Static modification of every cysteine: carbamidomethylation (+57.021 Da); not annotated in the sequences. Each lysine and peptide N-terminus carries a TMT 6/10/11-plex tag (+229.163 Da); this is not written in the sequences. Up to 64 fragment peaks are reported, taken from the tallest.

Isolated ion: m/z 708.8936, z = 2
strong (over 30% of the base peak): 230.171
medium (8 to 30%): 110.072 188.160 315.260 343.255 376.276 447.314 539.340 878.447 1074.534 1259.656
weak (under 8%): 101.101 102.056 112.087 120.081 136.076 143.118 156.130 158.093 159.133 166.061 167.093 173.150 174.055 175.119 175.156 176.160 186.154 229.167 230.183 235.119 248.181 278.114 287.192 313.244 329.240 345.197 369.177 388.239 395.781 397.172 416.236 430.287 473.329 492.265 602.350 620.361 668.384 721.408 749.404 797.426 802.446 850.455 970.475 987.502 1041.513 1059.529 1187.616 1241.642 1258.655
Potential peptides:
#1 LYNEEYK - low, 40%
#2 YLNEEYK - very low, 35%
These differ by one swap of neighbours.
Fragment ions for the leading candidate:
immonium E 102.056
immonium Y 136.076
intact tag 230.171
a1+ 315.260
b1+ 343.255
y1+ 376.276
y2+ 539.340
b3-H2O+ 602.350
b3+ 620.361
y3+ 668.384
a4+ 721.408
b4+ 749.404
y4+ 797.426
a5+ 850.455
b5+ 878.447
b6+ 1041.513
y6+ 1074.534

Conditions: The biological material was derived from Mus musculus. Conditions of this sample: strain: C57BL/6 background; material: tibialis anterior muscle; health: mixed: healthy and Duchenne muscular dystrophy models; time: 80 weeks of age; multiplexed genotypes: wild type, mdx, mdx52 (3 mice each); fraction: IEF fraction 56. Cleavage enzyme: trypsin. Spectra were recorded on Q Exactive using HCD fragmentation.